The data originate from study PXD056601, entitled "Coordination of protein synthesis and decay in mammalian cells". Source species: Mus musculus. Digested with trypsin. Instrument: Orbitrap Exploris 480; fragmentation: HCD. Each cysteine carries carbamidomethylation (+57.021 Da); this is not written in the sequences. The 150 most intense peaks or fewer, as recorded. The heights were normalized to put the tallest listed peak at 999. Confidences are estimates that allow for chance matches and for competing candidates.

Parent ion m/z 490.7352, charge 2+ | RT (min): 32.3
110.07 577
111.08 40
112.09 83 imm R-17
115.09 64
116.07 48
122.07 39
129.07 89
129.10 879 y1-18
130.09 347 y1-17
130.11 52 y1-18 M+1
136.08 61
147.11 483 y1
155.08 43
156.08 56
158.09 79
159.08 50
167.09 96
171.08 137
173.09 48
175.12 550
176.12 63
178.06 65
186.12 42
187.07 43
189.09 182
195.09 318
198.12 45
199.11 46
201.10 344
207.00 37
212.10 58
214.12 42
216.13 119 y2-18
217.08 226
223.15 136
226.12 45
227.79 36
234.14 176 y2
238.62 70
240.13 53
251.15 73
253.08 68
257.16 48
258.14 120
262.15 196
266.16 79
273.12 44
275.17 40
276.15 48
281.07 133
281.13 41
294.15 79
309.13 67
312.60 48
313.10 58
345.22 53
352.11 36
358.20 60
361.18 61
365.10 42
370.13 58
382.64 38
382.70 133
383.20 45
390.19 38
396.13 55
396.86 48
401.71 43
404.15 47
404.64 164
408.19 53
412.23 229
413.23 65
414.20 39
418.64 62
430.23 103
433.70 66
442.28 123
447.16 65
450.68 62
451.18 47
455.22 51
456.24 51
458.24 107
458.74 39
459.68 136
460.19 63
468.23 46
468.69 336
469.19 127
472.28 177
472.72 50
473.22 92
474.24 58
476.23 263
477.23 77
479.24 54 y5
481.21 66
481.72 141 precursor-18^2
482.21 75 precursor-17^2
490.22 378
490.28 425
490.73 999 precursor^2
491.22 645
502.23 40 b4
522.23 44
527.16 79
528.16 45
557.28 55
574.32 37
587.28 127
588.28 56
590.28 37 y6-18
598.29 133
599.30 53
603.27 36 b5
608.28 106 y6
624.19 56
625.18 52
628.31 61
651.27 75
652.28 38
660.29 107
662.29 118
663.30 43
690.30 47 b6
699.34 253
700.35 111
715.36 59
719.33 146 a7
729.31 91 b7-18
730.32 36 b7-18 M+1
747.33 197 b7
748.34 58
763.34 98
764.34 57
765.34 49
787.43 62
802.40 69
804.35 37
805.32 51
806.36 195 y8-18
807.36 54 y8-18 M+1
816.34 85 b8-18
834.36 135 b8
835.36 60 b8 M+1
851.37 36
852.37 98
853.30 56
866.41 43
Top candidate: RESETSGSK
Estimated probability: 99%
Modified residues: none | Elemental formula: C37H65N13O18 | From protein: Rho GTPase-activating protein 21 (Arhgap21, Q6DFV3) | Position in protein: 1454-1462 | Species: Mus musculus | Observed mass: 979.456 Da | Stretches of unproven order: R1-S3